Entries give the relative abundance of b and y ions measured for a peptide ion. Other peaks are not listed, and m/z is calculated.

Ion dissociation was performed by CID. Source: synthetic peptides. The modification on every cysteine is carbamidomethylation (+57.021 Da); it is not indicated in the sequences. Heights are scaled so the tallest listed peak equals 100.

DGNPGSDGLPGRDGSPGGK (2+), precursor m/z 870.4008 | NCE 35
261.156 1 y3
287.099 1 b3
358.208 17 y4
384.151 1 b4
441.173 1 b5
445.241 1 y5
464.236 1 y10²⁺
502.262 15 y6
520.778 1 y11²⁺
528.205 3 b6
549.289 6 y12²⁺
562.260 1 b12²⁺
617.289 3 y7
643.232 8 b7
648.284 1 b14²⁺
650.318 2 y14²⁺
678.829 1 y15²⁺
691.800 1 b15²⁺
700.253 3 b8
727.355 73 y16²⁺
740.327 1 b16²⁺
768.837 1 b17²⁺
773.390 2 y8
784.377 7 y17²⁺
797.348 3 b18²⁺
812.887 100 y18²⁺
813.337 100 b9
830.411 4 y9
910.390 5 b10
927.464 69 y10
967.412 1 b11
1040.548 2 y11
1097.570 51 y12
1123.513 6 b12
1212.597 5 y13
1238.540 21 b13
1295.561 1 b14
1299.629 2 y14
1356.650 2 y15
1382.593 12 b15
1453.703 2 y16
1479.646 1 b16
1536.667 1 b17
1593.689 1 b18

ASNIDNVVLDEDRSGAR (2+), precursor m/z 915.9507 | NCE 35
273.119 1 b3
303.178 1 y3
386.203 1 b4
390.210 12 y4
453.207 1 y8²⁺
501.230 1 b5
546.311 23 y5
559.283 2 y10²⁺
608.818 2 y11²⁺
615.273 1 b6
661.338 4 y6
665.839 100 y12²⁺
714.342 7 b7
723.353 3 y13²⁺
779.895 4 y14²⁺
790.380 26 y7
793.376 1 b15²⁺
813.410 6 b8
880.432 2 y16²⁺
905.407 3 y8
926.494 2 b9
1018.491 2 y9
1041.521 5 b10
1117.560 2 y10
1170.564 2 b11
1216.628 1 y11
1285.591 3 b12
1330.671 1 y12
1441.692 3 b13
1445.698 1 y13
1528.724 1 b14
1585.745 1 b15
1656.782 3 b16
1672.825 1 y15

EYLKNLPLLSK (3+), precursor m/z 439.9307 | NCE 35
147.113 1 y1
174.118 1 y3²⁺
234.145 2 y2
279.186 42 y5²⁺
293.113 1 b2
324.671 1 b5²⁺
335.729 1 y6²⁺
347.229 8 y3
381.213 2 b6²⁺
392.750 2 y7²⁺
406.197 1 b3
456.797 10 y8²⁺
460.313 8 y4
486.282 1 b8²⁺
513.340 3 y9²⁺
534.292 2 b4
542.824 1 b9²⁺
557.366 100 y5
586.340 1 b10²⁺
594.871 1 y10²⁺
648.335 1 b5
670.450 1 y6
761.419 1 b6
784.493 1 y7

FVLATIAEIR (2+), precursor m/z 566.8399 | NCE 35
175.119 3 y1
247.144 33 b2
288.203 9 y2
351.711 1 y6²⁺
360.228 15 b3
387.229 1 y7²⁺
417.246 20 y3
431.265 24 b4
443.771 15 y8²⁺
488.283 51 y4
493.306 1 y9²⁺
532.313 18 b5
601.367 29 y5
645.397 19 b6
702.414 56 y6
716.434 12 b7
773.452 39 y7
845.477 6 b8
886.536 100 y8
958.561 6 b9
985.604 1 y9

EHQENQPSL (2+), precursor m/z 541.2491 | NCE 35
219.134 5 y2
267.109 2 b2
316.187 91 y3
319.630 1 b5²⁺
383.659 2 b6²⁺
395.167 1 b3
432.186 7 b7²⁺
444.245 11 y4
475.702 37 b8²⁺
524.210 28 b4
558.288 3 y5
638.253 11 b5
687.331 1 y6
766.311 100 b6
815.389 3 y7
863.364 1 b7
950.396 3 b8
952.448 1 y8

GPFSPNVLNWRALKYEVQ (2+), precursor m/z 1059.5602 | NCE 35
302.150 1 b3
375.187 2 y3
389.182 1 b4
486.235 1 b5
538.251 5 y4
600.278 2 b6
666.346 10 y5
670.349 1 b12²⁺
699.346 4 b7
710.391 1 y11²⁺
726.891 3 b13²⁺
759.925 1 y12²⁺
779.430 4 y6
790.938 9 b14²⁺
812.430 4 b8
850.467 6 y7
865.473 24 y14²⁺
872.470 31 b15²⁺
908.989 35 y15²⁺
926.473 5 b9
936.991 47 b16²⁺
982.523 8 y16²⁺
986.526 100 b17²⁺
1006.568 14 y8
1031.049 11 y17²⁺
1112.552 4 b10
1192.647 21 y9
1268.653 8 b11
1306.690 16 y10
1339.691 6 b12
1419.774 12 y11
1452.775 21 b13
1518.843 3 y12
1580.870 16 b14
1632.886 1 y13
1729.938 9 y14
1743.933 2 b15
1816.970 2 y15
1872.976 1 b16
1972.044 1 b17

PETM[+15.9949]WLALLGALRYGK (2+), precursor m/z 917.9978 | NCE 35
328.150 4 b3
367.198 13 y3
439.266 1 y8²⁺
475.186 6 b4
495.808 1 y9²⁺
523.299 19 y4
531.327 1 y10²⁺
636.383 29 y5
661.265 9 b5
680.909 2 y12²⁺
707.420 17 y6
734.903 10 b13²⁺
754.426 6 y13²⁺
764.441 100 y7
774.349 21 b6
804.950 41 y14²⁺
816.434 8 b14²⁺
844.945 12 b15²⁺
845.386 23 b7
869.471 6 y15²⁺
877.525 67 y8
958.470 22 b8
990.609 42 y9
1061.647 68 y10
1071.554 24 b9
1128.576 8 b10
1174.731 31 y11
1199.613 9 b11
1312.697 6 b12
1360.810 19 y12
1468.798 15 b13
1507.845 5 y13
1608.893 2 y14
1631.861 3 b14
1688.883 3 b15
1737.936 1 y15

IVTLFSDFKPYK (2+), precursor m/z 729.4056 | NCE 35
213.160 2 b2
310.176 3 y2
314.207 9 b3
399.213 3 y6²⁺
407.229 29 y3
427.292 4 b4
442.729 1 y7²⁺
516.263 13 y8²⁺
526.295 1 b9²⁺
535.324 8 y4
572.805 9 y9²⁺
574.360 6 b5
623.329 100 y10²⁺
656.353 1 b11²⁺
661.392 1 b6
672.864 16 y11²⁺
682.392 29 y5
776.419 11 b7
797.419 15 y6
884.451 57 y7
923.487 9 b8
1031.520 72 y8
1051.582 6 b9
1144.604 16 y9
1148.635 1 b10
1245.651 37 y10
1311.698 5 b11
1344.720 1 y11

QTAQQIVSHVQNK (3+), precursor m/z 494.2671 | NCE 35
147.113 1 y1
195.111 1 y3²⁺
230.114 3 b2
261.156 5 y2
301.151 7 b3
313.174 15 y5²⁺
356.690 37 y6²⁺
389.214 8 y3
406.225 100 y7²⁺
429.209 3 b4
462.767 70 y8²⁺
497.259 1 b9²⁺
526.796 71 y9²⁺
546.793 1 b10²⁺
557.268 1 b5
590.825 15 y10²⁺
610.823 1 b11²⁺
625.342 13 y5
626.344 33 y11²⁺
667.844 16 b12²⁺
670.352 1 b6
676.868 9 y12²⁺
712.374 38 y6
769.420 1 b7
811.442 18 y7
856.452 1 b8
924.526 2 y8
1052.585 1 y9
1092.580 1 b10